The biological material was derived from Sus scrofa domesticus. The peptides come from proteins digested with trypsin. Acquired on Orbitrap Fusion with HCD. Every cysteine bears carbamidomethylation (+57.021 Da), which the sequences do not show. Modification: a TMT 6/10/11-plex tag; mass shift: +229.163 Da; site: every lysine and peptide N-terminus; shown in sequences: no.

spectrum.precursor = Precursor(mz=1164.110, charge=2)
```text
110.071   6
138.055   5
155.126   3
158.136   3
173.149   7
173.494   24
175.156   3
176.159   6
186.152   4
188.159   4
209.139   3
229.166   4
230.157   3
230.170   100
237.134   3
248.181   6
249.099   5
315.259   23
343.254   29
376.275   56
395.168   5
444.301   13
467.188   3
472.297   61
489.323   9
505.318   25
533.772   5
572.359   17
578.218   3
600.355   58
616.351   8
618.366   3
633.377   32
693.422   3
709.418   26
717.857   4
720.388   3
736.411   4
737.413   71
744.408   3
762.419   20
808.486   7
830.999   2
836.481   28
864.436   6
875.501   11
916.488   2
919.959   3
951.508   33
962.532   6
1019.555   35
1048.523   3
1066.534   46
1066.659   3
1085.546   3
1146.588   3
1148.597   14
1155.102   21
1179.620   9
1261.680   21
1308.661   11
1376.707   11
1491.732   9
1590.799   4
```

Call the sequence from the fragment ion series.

The precursor, m/z 1164.110 with charge state 2+, has neutral mass 2326.205 Da.

Beginning at water plus a proton (19.018), read the y ions from the C-terminus:
y1 376.275: +357.257 = K(+229.16)
y2 505.318: +129.043 = E
y3 633.377: +128.059 = Q
y4 762.419: +129.042 = E
y5 875.501: +113.082 = L/I
y6 962.532: +87.031 = S
y7 1019.555: +57.023 = G
y8 1148.597: +129.042 = E
y9 1261.680: +113.083 = L/I
y10 1376.707: +115.027 = D
y11 1491.732: +115.025 = D
y12 1590.799: +99.067 = V
Intact peptide (MH+) less the final y ion: 736.41 = an open gap

b series, reading in from the N-terminus, initial value a proton (1.007):
b1 343.254: +342.247 = L/I with the terminal +229.16
b2 472.297: +129.043 = E
b3 600.355: +128.058 = Q
b4 737.413: +137.058 = H
b5 836.481: +99.068 = V
b6 951.508: +115.027 = D
b7 1066.534: +115.026 = D
b8 1179.620: +113.086 = L/I
b9 1308.661: +129.041 = E

Peptide match LEQHVDDLEGSLEQEK; calc. mass 2326.206 Da. Note that the steps do not separate L from I.

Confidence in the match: high
Assignments:
| m/z | ion |
|---|---|
| 110.071 | Imm-H |
| 209.139 | internal HV-CO |
| 230.170 | cleaved tag |
| 237.134 | internal HV |
| 315.259 | a1 |
| 343.254 | b1 |
| 376.275 | y1 |
| 395.168 | internal EQH |
| 444.301 | a2 |
| 467.188 | internal HVDD |
| 472.297 | b2 |
| 505.318 | y2 |
| 572.359 | a3 |
| 600.355 | b3 |
| 616.351 | y3-NH3 |
| 633.377 | y3 |
| 709.418 | a4 |
| 717.857 | b11-H2O^2 |
| 720.388 | b4-NH3 |
| 737.413 | b4 |
| 744.408 | y4-H2O |
| 762.419 | y4 |
| 808.486 | a5 |
| 836.481 | b5 |
| 864.436 | y13^2 |
| 875.501 | y5 |
| 919.959 | y14-NH3^2 |
| 951.508 | b6 |
| 962.532 | y6 |
| 1019.555 | y7 |
| 1048.523 | b7-H2O |
| 1066.534 | b7 |
| 1148.597 | y8 |
| 1155.102 | precursor-H2O^2 |
| 1179.620 | b8 |
| 1261.680 | y9 |
| 1308.661 | b9 |
| 1376.707 | y10 |
| 1491.732 | y11 |
| 1590.799 | y12 |